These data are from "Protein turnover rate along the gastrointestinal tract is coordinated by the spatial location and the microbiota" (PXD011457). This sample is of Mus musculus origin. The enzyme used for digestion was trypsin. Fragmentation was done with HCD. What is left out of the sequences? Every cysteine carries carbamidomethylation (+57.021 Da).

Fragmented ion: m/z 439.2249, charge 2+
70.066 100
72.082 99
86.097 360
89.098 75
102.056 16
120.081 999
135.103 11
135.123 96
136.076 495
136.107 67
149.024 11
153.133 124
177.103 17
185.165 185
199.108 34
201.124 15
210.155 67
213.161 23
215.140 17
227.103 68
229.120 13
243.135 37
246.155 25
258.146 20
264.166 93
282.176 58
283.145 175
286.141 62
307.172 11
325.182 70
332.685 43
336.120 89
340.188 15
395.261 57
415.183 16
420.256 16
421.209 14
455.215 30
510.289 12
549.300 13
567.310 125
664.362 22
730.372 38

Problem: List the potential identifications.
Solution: FYGDLEK[+6.0201] 99%

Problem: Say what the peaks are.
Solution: imm(L/I) (86.10); imm(E) (102.06); imm(F) (120.08); y1-H2O (135.12); imm(Y) (136.08); y1-NH3 (136.11); y1 (153.13); internal-DL-CO (201.12); internal-LE-CO (215.14); internal-DL (229.12); internal-LE (243.14); y2-H2O (264.17); y2 (282.18); a2 (283.15); internal-GDL (286.14); internal-YGD (336.12); y3 (395.26); internal-GDLE (415.18); y4 (510.29); y5-H2O (549.30); y5 (567.31); y6 (730.37)

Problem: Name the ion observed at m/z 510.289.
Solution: m/z: 510.289 | Ion: y4 | Description: the last 4 residues (DLEK), charge 1+

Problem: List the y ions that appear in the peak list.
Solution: y1, y2, y3, y4, y5 and y6.

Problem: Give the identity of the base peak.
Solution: The peak at m/z 120.081 comes from imm(F), that is, the immonium ion of phenylalanine.